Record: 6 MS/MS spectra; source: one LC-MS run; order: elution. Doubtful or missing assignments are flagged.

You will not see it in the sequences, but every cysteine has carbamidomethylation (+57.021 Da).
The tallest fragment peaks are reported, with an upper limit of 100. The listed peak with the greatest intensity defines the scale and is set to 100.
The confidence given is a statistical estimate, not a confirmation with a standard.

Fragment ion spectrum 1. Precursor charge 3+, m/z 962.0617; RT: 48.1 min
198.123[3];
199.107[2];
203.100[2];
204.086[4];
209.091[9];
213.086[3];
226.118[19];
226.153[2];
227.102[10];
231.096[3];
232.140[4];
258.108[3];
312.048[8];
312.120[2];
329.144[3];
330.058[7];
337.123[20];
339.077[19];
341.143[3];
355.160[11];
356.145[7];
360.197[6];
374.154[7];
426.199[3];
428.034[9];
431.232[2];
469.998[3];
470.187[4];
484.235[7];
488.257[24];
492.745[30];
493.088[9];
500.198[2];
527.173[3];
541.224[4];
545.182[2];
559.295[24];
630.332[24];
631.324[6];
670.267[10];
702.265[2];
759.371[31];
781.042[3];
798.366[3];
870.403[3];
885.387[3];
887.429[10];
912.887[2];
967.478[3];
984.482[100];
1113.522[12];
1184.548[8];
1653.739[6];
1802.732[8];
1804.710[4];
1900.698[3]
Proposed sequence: [Acetyl]-TTESGS[Phospho]DSESKPDQEAEPQEAAGAQGR
Match confidence: long shot
Could also be: [Acetyl]-TTESGSDSES[Phospho]KPDQEAEPQEAAGAQGR (long shot); [Acetyl]-TTESGSDS[Phospho]ESKPDQEAEPQEAAGAQGR (long shot); [Acetyl]-TTES[Phospho]GSDSESKPDQEAEPQEAAGAQGR (long shot)
Precursor neutral mass: 2883.163 Da
Assigned peaks under the best match: 984.482 -> y10, 759.371 -> y8, 492.745 -> y10^2+, 630.332 -> y7, 488.257 -> y5, 559.295 -> y6, 226.118 -> int(PQ), 1113.522 -> y11, 355.160 -> int(EPQ), 227.102 -> b2-H2O, 887.429 -> y9, 670.267 -> int(PDQEAE), 1802.732 -> b17-H3PO4, 1184.548 -> y12, 484.235 -> y10-NH3^2+, 356.145 -> b3-H2O, 374.154 -> b3, 360.197 -> y3, 1653.739 -> y16, 541.224 -> int(PDQEA), 470.187 -> int(PDQE), 232.140 -> y2, 213.086 -> int(PD), 341.143 -> int(PDQ), 1900.698 -> b17, 329.144 -> int(QEA), 198.123 -> int(PQ-CO), 258.108 -> int(QE), 426.199 -> int(AEPQ), 231.096 -> int(TE), 870.403 -> y9-NH3, 431.232 -> y4, 500.198 -> b5-H2O, 226.153 -> int(KP), 203.100 -> int(TE-CO)

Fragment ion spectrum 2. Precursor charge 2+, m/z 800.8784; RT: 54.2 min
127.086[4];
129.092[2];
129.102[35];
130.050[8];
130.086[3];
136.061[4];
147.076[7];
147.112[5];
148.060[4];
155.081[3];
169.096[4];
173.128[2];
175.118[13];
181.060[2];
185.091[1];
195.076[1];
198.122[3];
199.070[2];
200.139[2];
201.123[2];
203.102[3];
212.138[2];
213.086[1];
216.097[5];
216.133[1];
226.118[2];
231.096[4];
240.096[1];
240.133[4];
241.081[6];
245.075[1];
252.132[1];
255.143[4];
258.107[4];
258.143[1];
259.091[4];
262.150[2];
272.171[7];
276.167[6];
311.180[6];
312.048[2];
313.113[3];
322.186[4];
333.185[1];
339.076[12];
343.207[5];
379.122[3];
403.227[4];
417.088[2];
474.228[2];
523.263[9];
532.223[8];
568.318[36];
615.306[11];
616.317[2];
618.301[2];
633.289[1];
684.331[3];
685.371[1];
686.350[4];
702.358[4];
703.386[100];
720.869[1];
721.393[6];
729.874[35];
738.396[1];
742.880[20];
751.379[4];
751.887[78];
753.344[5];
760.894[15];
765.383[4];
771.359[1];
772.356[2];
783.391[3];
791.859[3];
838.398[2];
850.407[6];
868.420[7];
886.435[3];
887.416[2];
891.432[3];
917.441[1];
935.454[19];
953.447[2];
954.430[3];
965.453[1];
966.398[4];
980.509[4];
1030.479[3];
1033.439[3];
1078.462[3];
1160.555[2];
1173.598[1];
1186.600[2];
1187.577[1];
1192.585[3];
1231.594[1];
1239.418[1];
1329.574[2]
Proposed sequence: GPRPDLETS[Phospho]PGAAPR
Match confidence: very likely
Could also be: GPRPDLET[Phospho]SPGAAPR (long shot)
Intensity explained: 33%
Precursor neutral mass: 1599.742 Da
Residues whose order the peaks leave open: P4-D5, L6-E7, T8-S9, P10-A12
Assigned peaks under the best match: 751.887 -> prec-H3PO4^2+, 568.318 -> y6, 935.454 -> b9-H3PO4, 175.118 -> y1, 523.263 -> b5, 272.171 -> y2, 311.180 -> b3, 343.207 -> y3, 255.143 -> y2-NH3, 127.086 -> a2, 240.133 -> int(AAP), 765.383 -> b7, 980.509 -> y10-H3PO4, 155.081 -> b2, 1033.439 -> b9, 791.859 -> prec-H2O^2+, 1192.585 -> y12-H3PO4, 1160.555 -> b12-H3PO4, 226.118 -> int(PGA), 1329.574 -> b13, 772.356 -> y14^2+, 1231.594 -> b13-H3PO4, 738.396 -> y8-H3PO4

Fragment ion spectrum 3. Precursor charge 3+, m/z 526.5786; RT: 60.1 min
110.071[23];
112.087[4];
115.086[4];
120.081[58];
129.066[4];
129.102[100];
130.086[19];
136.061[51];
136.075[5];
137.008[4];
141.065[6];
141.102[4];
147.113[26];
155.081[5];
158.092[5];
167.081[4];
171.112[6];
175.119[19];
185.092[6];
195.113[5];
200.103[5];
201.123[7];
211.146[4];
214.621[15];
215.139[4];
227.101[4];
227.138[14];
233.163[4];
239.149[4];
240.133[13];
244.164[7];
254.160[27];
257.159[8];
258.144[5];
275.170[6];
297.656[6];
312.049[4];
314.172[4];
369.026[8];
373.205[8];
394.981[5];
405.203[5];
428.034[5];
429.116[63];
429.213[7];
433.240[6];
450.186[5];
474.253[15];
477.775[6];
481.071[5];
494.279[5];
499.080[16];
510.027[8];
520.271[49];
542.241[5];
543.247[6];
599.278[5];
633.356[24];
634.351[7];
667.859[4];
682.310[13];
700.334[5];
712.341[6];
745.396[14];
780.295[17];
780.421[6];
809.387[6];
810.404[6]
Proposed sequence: KQS[Phospho]SEGTFLSSAQK
Match confidence: toss-up
Could also be: KQSS[Phospho]EGTFLSSAQK (toss-up)
Protein: Target of myb1 like 2 membrane trafficking protein (TOM1L2, F7ED73)
Position in protein: 421-434
Precursor neutral mass: 1576.714 Da
Assigned peaks under the best match: 129.102 -> y1-H2O, 120.081 -> b2-H2O^2+, 520.271 -> y5, 147.113 -> y1, 633.356 -> y6, 130.086 -> y1-NH3, 780.295 -> b7-H2O, 240.133 -> b2-NH3, 257.159 -> b2, 433.240 -> y4, 275.170 -> y2, 780.421 -> y7, 258.144 -> y2-NH3, 599.278 -> b6-H3PO4, 239.149 -> b2-H2O

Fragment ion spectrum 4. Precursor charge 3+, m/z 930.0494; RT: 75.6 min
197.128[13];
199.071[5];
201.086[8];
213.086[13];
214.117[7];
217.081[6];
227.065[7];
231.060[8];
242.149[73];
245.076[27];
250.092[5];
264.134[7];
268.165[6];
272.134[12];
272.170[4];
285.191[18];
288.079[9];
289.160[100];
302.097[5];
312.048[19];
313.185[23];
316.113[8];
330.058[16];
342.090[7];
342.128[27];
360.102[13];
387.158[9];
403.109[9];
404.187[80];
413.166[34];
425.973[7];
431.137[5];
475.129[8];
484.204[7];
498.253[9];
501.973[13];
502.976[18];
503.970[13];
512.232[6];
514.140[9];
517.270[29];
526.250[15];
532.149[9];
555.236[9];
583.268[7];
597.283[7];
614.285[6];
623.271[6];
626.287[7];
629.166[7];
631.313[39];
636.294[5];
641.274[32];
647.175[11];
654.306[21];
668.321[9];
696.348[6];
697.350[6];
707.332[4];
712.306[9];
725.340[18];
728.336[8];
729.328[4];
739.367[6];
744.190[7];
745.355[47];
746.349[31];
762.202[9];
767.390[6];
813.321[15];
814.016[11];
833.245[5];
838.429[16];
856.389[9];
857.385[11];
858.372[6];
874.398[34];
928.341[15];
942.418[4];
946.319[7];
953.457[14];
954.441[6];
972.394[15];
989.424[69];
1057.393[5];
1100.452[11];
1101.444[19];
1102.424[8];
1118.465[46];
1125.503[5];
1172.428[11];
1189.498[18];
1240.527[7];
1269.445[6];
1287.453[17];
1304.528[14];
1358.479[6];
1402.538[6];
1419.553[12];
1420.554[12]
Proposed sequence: VAAAPDEALDGDDEDDAEDENNIDNR
Match confidence: near certain
Intensity explained: 70%
Protein: GON7 subunit of KEOPS complex (GON7, G7MZ17)
Position in protein: 60-85
Precursor neutral mass: 2787.126 Da
Residues whose order the peaks leave open: V1-A3, P5-E7, G11-D12, N25-R26
Assigned peaks: 289.160 -> y2, 404.187 -> y3, 242.149 -> b3, 989.424 -> y8, 745.355 -> y6, 1118.465 -> y9, 631.313 -> y5, 874.398 -> y7, 413.166 -> int(APDE), 641.274 -> int(PDEALD), 517.270 -> y4, 342.128 -> int(PDE), 245.076 -> int(DE), 313.185 -> b4, 654.306 -> b7, 1101.444 -> y9-NH3, 725.340 -> b8, 285.191 -> a4, 1189.498 -> y10, 838.429 -> b9, 526.250 -> int(PDEAL), 972.394 -> y8-NH3, 953.457 -> b10, 1304.528 -> y11, 213.086 -> int(PD), 360.102 -> int(DDE), 272.134 -> y2-NH3, 1420.554 -> y12 13C, 1419.553 -> y12, 1100.452 -> y9-H2O, 403.109 -> int(DGDD), 387.158 -> y3-NH3, 288.079 -> int(DGD), 856.389 -> y7-H2O, 316.113 -> int(DEA), 475.129 -> int(DDED), 231.060 -> int(DD), 201.086 -> int(EA), 214.117 -> int(AAA), 342.090 -> int(DDE-H2O), 1240.527 -> b13, 227.065 -> int(DE-H2O), 1402.538 -> y12-NH3, 217.081 -> int(DE-CO), 697.350 -> a8, 614.285 -> y5-NH3, 431.137 -> int(EDDA), 1125.503 -> b12, 636.294 -> b7-H2O, 302.097 -> int(DDA), 707.332 -> b8-H2O

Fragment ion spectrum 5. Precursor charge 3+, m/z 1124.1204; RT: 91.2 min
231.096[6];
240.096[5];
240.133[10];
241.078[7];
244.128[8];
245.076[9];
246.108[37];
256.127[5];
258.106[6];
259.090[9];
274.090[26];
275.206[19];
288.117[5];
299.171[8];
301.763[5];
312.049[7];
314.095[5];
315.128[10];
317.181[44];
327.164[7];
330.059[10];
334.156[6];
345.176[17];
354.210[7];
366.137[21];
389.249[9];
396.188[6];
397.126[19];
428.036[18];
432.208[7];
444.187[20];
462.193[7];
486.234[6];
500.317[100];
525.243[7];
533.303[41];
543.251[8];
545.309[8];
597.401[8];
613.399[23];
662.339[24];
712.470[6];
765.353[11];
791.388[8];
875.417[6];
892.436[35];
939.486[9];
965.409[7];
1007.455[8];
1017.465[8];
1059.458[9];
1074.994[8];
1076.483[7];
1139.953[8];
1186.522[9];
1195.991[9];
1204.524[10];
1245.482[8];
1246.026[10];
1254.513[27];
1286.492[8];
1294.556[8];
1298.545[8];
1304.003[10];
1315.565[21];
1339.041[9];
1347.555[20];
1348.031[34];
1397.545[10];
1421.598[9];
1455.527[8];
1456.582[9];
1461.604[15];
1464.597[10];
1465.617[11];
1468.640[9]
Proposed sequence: STGVSFWTQDSDENEQEQQS[Phospho]DTEEGSNKK
Match confidence: very likely
Could also be: STGVSFWTQDS[Phospho]DENEQEQQSDTEEGSNKK (long shot)
Intensity explained: 35%
Protein: Protein phosphatase 1 regulatory subunit (PPP1R12A, I0FRY0)
Position in protein: 851-879
Precursor neutral mass: 3369.339 Da
Residues whose order the peaks leave open: S1-G3, F6-W7, T8-S20, G25-S26
Assigned peaks under the best match: 317.181 -> a4, 533.303 -> y5, 246.108 -> b3, 892.436 -> y8, 1254.513 -> y22-H3PO4^2+, 662.339 -> y6, 1347.555 -> y23-H3PO4^2+, 275.206 -> y2, 345.176 -> b4, 765.353 -> b7, 1464.597 -> y25-H3PO4^2+, 389.249 -> y3, 1007.455 -> y9, 1139.953 -> y20-H3PO4^2+, 791.388 -> y7, 244.128 -> int(GVS), 432.208 -> b5, 1076.483 -> y10-H3PO4, 327.164 -> b4-H2O, 875.417 -> y8-NH3

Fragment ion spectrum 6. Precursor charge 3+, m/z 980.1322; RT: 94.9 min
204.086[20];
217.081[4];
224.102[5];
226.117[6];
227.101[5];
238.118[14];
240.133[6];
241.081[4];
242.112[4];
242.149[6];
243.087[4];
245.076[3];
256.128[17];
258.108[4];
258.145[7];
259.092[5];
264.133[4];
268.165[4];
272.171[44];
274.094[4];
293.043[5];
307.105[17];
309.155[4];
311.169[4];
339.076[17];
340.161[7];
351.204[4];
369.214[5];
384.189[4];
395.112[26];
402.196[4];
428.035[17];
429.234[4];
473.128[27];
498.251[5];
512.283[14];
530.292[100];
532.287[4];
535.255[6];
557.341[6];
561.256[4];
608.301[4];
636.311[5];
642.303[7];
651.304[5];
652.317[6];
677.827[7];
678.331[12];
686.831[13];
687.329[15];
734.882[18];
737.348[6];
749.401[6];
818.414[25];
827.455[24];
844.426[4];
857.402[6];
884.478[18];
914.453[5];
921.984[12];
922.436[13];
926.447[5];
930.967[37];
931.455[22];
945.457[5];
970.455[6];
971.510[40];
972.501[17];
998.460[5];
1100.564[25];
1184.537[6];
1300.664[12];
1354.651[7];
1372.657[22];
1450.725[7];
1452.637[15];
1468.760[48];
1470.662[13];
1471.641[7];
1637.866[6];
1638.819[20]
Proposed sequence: TTHPAGALS[Phospho]PGGGQSAPASLESGPSLPGTQK
Match confidence: very likely
Intensity explained: 55%
Protein: Coiled-coil domain containing 9 (CCDC9, A0A5F7ZUE4)
Position in protein: 511-541
Precursor neutral mass: 2937.375 Da
Residues whose order the peaks leave open: T1-H3, P4-A7, S9-A16, P17-A18, S19-L20, P24-L26, P27-K31
Assigned peaks: 530.292 -> y5, 1468.760 -> y15, 971.510 -> y10, 818.414 -> b9-H3PO4, 1100.564 -> y11, 827.455 -> y8, 1372.657 -> b16-H3PO4, 884.478 -> y9, 734.882 -> y15^2+, 256.128 -> int(SAP), 972.501 -> b11-H3PO4, 1452.637 -> b16-H2O, 687.329 -> b16-H3PO4^2+ 13C, 512.283 -> y5-H2O, 238.118 -> int(SAP-H2O), 1470.662 -> b16, 686.831 -> b16-H3PO4^2+, 1300.664 -> y13, 258.145 -> y2-NH3, 340.161 -> b3, 1450.725 -> y15-H2O, 749.401 -> b8, 242.149 -> int(GAL), 240.133 -> int(APA), 226.117 -> int(PAG), 636.311 -> b7, 498.251 -> int(PASLE), 224.102 -> int(SGP-H2O), 651.304 -> b15-H3PO4^2+, 926.447 -> y20-NH3^2+, 369.214 -> int(PASL), 384.189 -> int(QSAP), 268.165 -> int(LPG), 217.081 -> int(ES), 242.112 -> int(SGP)

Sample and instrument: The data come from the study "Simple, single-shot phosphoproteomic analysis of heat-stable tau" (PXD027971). The study's record names Macaca mulatta and Rattus norvegicus. Conditions of this sample: material: dorsolateral prefrontal cortex; time: 7 years of age; age group: young; extract: heat-stable fraction, TiO2 phosphopeptide enrichment. Proteins were proteolysed with trypsin. Mass spectrometer used: Q Exactive.